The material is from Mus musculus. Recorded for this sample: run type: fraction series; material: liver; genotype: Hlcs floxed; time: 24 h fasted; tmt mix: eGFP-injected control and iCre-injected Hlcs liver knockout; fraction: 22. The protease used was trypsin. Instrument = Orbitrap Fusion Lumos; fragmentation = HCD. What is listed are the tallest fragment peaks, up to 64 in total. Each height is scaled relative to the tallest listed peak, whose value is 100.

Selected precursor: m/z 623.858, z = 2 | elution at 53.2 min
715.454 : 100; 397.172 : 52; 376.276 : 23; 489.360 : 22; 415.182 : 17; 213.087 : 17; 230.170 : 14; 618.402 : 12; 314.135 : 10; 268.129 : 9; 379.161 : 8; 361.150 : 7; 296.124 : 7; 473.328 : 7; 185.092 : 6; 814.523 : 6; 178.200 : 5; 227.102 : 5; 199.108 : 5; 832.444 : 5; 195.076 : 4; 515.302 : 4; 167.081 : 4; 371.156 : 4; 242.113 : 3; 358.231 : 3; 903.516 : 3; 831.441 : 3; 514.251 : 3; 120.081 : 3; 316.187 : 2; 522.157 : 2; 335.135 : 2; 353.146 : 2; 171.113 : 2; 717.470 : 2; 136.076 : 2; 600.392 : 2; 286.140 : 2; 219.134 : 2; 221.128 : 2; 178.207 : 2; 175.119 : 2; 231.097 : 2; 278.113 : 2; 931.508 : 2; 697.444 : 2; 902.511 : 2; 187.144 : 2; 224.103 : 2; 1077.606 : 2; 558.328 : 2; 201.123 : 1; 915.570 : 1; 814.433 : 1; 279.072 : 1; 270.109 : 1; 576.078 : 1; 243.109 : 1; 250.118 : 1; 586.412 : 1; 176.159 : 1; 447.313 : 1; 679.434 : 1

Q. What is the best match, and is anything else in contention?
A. [Acetyl]-STTTVPELK[TMT6plex] (very high, 99%)

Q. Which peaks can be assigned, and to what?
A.
* 376.276 = y1 +K[TMT6plex]
* 489.360 = y2 +L
* 618.402 = y3 +E
* 715.454 = y4 +P
* 358.231 = y4++
* 814.523 = y5 +V
* 915.570 = y6 +T
* 231.097 = b2 +[Acetyl]-ST
* 600.392 = y3-H2O
* 697.444 = y4-H2O
* 213.087 = b2-H2O
* 314.135 = b3-H2O
* 415.182 = b4-H2O
* 514.251 = b5-H2O
* 199.108 = internal-PE-CO
* 201.123 = internal-TV
* 227.102 = internal-PE
* 230.170 = cleaved tag

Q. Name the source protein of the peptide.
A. Tudor-interacting repair regulator protein (Nudt16l1, Q8VHN8), residues 2 to 10.

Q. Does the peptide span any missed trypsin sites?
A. Zero missed sites.

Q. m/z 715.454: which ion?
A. The annotation at m/z 715.454 is y4, which stands for the last 4 residues (PELK), charge 1+.